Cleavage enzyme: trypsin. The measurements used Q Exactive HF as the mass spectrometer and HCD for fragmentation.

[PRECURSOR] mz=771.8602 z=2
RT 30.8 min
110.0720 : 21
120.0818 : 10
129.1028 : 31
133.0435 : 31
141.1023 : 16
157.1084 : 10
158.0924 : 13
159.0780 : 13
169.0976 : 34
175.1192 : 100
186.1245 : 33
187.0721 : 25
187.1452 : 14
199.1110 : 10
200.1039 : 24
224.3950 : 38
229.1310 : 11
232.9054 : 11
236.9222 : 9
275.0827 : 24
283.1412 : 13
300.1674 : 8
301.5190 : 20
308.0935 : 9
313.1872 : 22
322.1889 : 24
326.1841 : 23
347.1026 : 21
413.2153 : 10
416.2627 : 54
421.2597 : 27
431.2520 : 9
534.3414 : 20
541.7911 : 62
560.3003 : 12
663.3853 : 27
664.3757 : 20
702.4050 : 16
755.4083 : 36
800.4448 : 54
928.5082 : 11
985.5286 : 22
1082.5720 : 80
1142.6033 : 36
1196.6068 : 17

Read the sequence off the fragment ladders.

Neutral precursor mass: 1541.706 Da, from m/z 771.8602 at charge 2+.

Here is the y series, read from the C-terminus and starting from water plus a proton (19.018):
y1 175.1192: +156.1014 = R
y2 322.1889: +147.0697 = F
y3 421.2597: +99.0708 = V
y4 534.3414: +113.0817 = L/I
y5 663.3853: +129.0439 = E
y6 800.4448: +137.0595 = H
y7 928.5082: +128.0634 = Q
y8 985.5286: +57.0204 = G
y9 1082.5720: +97.0434 = P
y10 1196.6068: +114.0348 = N
From the last y ion to the whole peptide (MH+): 346.11 = tentatively C(+57.02) + W, order unknown

The b series is read from the N-terminus and starts from a proton (1.007):
b? 187.0721: +186.0648 = tentatively W, or A + D, or E + G, order unknown
b? 347.1026: +160.0305 = C(+57.02)

Together the steps give (186.0648 Da)C(cam)NPGQHELVFR, with each open stretch written as its mass. Mass does not tell L from I, so L stands for either.

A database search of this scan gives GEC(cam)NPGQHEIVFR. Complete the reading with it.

186.0648 = GE (calculated 186.064)
Total: 1541.705 Da calculated, 1541.706 Da from the precursor.

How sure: 99%
Fragment annotation: 175.1192 is y1, 322.1889 is y2, 421.2597 is y3, 534.3414 is y4, 663.3853 is y5, 800.4448 is y6, 928.5082 is y7, 985.5286 is y8, 1082.5720 is y9, 541.7911 is y9^2, 1196.6068 is y10, 187.0721 is b2, 347.1026 is b3, 157.1084 is y1-H2O, 158.0924 is y1-NH3, 159.0780 is a2, 275.0827 is C(cam)N internal, 283.1412 is PGQ internal, 110.0720 is immonium H, 120.0818 is immonium F, 133.0435 is immonium C(cam)